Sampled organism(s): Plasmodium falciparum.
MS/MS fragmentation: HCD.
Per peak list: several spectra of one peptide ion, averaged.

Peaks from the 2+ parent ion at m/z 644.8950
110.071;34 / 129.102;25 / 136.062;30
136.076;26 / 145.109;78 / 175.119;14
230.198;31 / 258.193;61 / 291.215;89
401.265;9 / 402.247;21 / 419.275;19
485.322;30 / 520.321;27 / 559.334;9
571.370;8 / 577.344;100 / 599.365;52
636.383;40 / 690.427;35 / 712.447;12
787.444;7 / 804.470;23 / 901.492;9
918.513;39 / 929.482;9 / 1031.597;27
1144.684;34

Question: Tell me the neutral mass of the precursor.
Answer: That works out to 1287.775 Da: (m/z − 1.00728) × 2.

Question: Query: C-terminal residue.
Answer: Lysine [K].

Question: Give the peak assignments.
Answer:
y1 +K(itraq4): 291.215
y2 +Q: 419.275
y3 +T: 520.321
y4 +G: 577.344
y5 +I: 690.427
y6 +N: 804.470
y7 +N: 918.513
y8 +I: 1031.597
b1 +(itraq4)-L: 258.193
b3 +IN: 485.322
b4 +N: 599.365
b5 +I: 712.447
y2-18: 401.265
y2-17: 402.247
y4-18: 559.334
y6-17: 787.444
y7-17: 901.492
a1: 230.198
a4: 571.370
parent-17^2+: 636.383
whole tag: 145.109

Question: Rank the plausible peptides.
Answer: (itraq4)-LINNIGTQK(itraq4)
How sure: secure, 99%

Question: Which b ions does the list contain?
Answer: b1, b3, b4 and b5.

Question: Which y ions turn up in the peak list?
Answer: y1, y2, y3, y4, y5, y6, y7 and y8.